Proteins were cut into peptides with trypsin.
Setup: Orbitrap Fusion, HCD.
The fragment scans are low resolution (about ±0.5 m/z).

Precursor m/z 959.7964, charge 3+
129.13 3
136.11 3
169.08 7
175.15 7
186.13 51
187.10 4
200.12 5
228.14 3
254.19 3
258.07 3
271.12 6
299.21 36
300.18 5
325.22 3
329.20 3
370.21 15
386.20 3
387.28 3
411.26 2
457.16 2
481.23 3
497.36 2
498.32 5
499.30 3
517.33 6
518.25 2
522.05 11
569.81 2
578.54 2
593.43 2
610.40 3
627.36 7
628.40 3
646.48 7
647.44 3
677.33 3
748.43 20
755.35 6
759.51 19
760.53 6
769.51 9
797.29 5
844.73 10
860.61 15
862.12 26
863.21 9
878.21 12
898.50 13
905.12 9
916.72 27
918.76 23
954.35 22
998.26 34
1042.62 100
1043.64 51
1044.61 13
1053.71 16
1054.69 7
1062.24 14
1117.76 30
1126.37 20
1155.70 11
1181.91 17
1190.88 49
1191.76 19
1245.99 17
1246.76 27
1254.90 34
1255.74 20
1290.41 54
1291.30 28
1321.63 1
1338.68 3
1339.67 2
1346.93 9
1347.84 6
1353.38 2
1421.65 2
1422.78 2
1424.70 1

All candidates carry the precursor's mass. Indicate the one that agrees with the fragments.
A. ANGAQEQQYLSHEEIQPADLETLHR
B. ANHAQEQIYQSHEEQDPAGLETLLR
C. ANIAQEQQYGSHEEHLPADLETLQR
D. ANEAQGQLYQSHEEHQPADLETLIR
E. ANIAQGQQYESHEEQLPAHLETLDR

Result: C, ANIAQEQQYGSHEEHLPADLETLQR. Tally of matched b and y ions: 9 for A, 4 for B, 26 for C, 12 for D and 14 for E.

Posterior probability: 99%
Matched peaks: 136.11 [Imm-Y]; 169.08 [b2-NH3]; 175.15 [y1]; 186.13 [b2]; 299.21 [b3]; 370.21 [b4]; 481.23 [b5-NH3]; 498.32 [b5]; 517.33 [y4]; 518.25 [y4 isotope]; 522.05 [y9++]; 578.54 [y10++]; 610.40 [b6-NH3]; 627.36 [b6]; 646.48 [y5]; 647.44 [y5 isotope]; 755.35 [b7]; 759.51 [y6]; 760.53 [y6 isotope]; 844.73 [y14++]; 860.61 [y22+++]; 862.12 [b15++]; 898.50 [y23+++]; 916.72 [y16++]; 918.76 [b16++]; 998.26 [y17++]; 1042.62 [y9]; 1043.64 [y9 isotope]; 1062.24 [y18++]; 1126.37 [y19++]; 1155.70 [y10]; 1190.88 [y20++]; 1254.90 [y21++]; 1290.41 [y22++]; 1346.93 [y23++]